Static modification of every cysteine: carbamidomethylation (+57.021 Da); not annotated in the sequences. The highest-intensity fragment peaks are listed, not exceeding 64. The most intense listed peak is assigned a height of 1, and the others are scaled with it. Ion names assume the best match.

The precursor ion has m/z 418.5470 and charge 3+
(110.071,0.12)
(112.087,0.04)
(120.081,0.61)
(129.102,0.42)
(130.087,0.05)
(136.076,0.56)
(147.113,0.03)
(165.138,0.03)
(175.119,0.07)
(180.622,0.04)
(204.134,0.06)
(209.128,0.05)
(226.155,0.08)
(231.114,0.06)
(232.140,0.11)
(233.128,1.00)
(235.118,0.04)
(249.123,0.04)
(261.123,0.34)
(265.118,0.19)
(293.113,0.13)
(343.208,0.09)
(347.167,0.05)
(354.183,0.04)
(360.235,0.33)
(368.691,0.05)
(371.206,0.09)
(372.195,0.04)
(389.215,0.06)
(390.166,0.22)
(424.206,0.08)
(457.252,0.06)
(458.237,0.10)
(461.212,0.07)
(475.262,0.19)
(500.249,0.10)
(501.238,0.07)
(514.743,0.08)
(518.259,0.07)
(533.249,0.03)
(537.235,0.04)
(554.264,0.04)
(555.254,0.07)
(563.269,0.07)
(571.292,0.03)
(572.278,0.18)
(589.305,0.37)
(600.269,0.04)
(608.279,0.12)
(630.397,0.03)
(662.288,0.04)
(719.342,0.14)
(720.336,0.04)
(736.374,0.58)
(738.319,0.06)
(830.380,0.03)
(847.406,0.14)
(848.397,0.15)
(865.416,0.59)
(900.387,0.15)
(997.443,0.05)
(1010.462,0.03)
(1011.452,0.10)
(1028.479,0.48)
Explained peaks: 112.087 imm(R-NH3), 120.081 imm(F), 129.102 y1-H2O, 130.087 y1-NH3, 136.076 imm(Y), 147.113 y1, 180.622 y3^2+, 204.134 y2, 209.128 b2-NH3, 226.155 b2, 233.128 internal-PY-CO, 261.123 internal-PY, 265.118 internal-YE-CO, 293.113 internal-YE, 343.208 y3-NH3, 360.235 y3, 368.691 y6^2+, 371.206 b3-H2O, 372.195 b3-NH3, 389.215 b3, 390.166 internal-PYE, 424.206 y7-H2O^2+, 457.252 y4-H2O, 458.237 y4-NH3, 475.262 y4, 500.249 b4-H2O, 501.238 b4-NH3, 514.743 y8^2+, 518.259 b4, 533.249 internal-FNDR, 537.235 internal-PYEF, 554.264 b9^2+, 563.269 y9^2+, 571.292 y5-H2O, 572.278 y5-NH3, 589.305 y5, 719.342 y6-NH3, 736.374 y6, 847.406 y7-H2O, 848.397 y7-NH3, 865.416 y7, 1010.462 y8-H2O, 1011.452 y8-NH3, 1028.479 y8
Sequence: KPYEFNDRGK - very high, 99%
Mods: none
Monoisotopic mass: 1252.6200 Da
Precursor error: -0.7 ppm
Bonds covered: 9 of 9
Observed mass: 1252.619 Da

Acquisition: Recorded for this sample: run type: standard. Tandem mass spectra were obtained by HCD. Origin: chemical peptide synthesis.